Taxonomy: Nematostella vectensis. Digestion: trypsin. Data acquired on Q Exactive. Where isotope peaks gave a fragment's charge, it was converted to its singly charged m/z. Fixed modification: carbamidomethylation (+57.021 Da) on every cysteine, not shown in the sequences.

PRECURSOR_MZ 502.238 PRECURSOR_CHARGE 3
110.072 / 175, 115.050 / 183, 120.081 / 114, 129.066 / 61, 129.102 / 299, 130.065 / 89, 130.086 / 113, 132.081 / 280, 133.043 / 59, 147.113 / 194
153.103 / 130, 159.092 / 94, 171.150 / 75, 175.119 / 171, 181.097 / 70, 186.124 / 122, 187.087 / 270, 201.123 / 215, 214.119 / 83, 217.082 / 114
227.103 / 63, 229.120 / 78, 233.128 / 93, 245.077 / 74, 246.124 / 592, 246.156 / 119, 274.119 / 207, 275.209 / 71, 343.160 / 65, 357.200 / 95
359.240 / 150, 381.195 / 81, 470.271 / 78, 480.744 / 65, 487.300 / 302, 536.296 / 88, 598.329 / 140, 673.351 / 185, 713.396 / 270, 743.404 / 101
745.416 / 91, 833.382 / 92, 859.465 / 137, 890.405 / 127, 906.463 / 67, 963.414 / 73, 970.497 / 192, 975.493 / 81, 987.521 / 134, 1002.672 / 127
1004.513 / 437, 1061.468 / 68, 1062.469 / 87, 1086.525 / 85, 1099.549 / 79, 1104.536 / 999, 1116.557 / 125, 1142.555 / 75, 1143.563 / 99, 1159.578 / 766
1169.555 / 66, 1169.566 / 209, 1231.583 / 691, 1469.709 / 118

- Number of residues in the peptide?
  Number of residues: 12.

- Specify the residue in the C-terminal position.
  Lysine, K.

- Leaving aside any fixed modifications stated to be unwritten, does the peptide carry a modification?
  Nope.

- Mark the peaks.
  147.113 is y1 +K, 275.209 is y2 +K, 745.416 is y6, 859.465 is y7 +N, 987.521 is y8 +Q, 1116.557 is y9 +E, 1231.583 is y10 +D, 274.119 is b2 +SW, 129.102 is y1-H2O, 130.086 is y1-NH3, 970.497 is y8-NH3, 1099.549 is y9-NH3, 246.124 is a2, 343.160 is internal NEV, 159.092 is imm(W)

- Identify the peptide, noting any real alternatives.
  SWDEQNNEVQKK
Confidence: almost certain

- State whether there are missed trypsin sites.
  1, located after K11.

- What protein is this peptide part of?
  Dihydropteridine reductase (NEMVEDRAFT_v1g242045, A7S0R5), residues 56 to 67.